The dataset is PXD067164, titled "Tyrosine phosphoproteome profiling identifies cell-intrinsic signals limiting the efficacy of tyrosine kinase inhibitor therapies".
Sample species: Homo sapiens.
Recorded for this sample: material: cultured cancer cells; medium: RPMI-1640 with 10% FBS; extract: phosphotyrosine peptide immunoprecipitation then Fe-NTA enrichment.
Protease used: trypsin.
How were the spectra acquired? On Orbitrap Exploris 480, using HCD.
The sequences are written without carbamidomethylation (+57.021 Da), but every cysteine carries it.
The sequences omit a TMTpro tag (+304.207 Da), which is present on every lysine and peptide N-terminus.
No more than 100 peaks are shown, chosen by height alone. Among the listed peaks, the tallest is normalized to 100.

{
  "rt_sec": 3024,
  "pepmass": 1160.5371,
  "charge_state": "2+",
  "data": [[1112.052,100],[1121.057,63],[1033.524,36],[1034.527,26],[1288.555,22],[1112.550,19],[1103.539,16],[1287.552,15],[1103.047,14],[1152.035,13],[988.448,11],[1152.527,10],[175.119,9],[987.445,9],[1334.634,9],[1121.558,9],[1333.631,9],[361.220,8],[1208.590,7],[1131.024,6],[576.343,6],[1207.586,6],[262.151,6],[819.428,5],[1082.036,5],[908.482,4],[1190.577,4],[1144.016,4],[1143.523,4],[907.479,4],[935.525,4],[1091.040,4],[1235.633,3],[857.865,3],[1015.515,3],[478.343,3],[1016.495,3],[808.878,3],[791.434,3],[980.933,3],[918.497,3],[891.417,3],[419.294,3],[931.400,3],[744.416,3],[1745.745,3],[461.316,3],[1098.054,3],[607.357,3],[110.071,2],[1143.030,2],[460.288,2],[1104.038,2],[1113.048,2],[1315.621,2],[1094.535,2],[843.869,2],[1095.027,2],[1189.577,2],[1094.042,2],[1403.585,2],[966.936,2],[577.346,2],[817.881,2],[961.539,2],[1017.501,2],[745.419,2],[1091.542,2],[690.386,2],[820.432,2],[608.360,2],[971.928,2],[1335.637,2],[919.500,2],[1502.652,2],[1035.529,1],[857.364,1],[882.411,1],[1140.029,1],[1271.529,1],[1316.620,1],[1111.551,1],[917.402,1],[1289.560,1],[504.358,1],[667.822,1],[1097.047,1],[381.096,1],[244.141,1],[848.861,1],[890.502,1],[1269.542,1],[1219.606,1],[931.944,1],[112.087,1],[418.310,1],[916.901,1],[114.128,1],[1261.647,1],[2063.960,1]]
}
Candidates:
1. RDNEVDGQDY[+79.9663]HFVVSR	confident
Theoretical neutral mass: 2319.0606 Da | Bond coverage: 13 of 15 | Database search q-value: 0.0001 | Protein's organism: Homo sapiens | Measured neutral mass: 2319.060 Da | Order not fixed by the main ion series: G7-D9
Peak assignments:
* 175.119 = y1
* 262.151 = y2
* 361.220 = y3
* 460.288 = y4
* 607.357 = y5
* 744.416 = y6
* 987.445 = y7
* 1287.552 = y10
* 461.316 = b1
* 576.343 = b2
* 690.386 = b3
* 819.428 = b4
* 918.497 = b5
* 1033.524 = b6
* 1333.631 = b9
* 857.364 = b11++
* 244.141 = y2-H2O
* 1269.542 = y10-H2O
* 1015.515 = b6-H2O
* 1016.495 = b6-NH3
* 1315.621 = b9-H2O
* 791.434 = a4
* 890.502 = a5
* 1111.551 = precursor-H3PO4++
* 1152.035 = precursor-NH3++
* 110.071 = imm(H)
* 112.087 = imm(R-NH3)
* 577.346 = b2 isotope
* 608.360 = y5 isotope
* 745.419 = y6 isotope
* 820.432 = b4 isotope
* 919.500 = b5 isotope
* 988.448 = y7 isotope
* 1017.501 = b6-NH3 isotope
* 1034.527 = b6 isotope
* 1035.529 = b6 2nd isotope
* 1152.527 = precursor-NH3++ isotope
* 1288.555 = y10 isotope
* 1289.560 = y10 2nd isotope
* 1316.620 = b9-H2O isotope
* 1334.634 = b9 isotope
* 1335.637 = b9 2nd isotope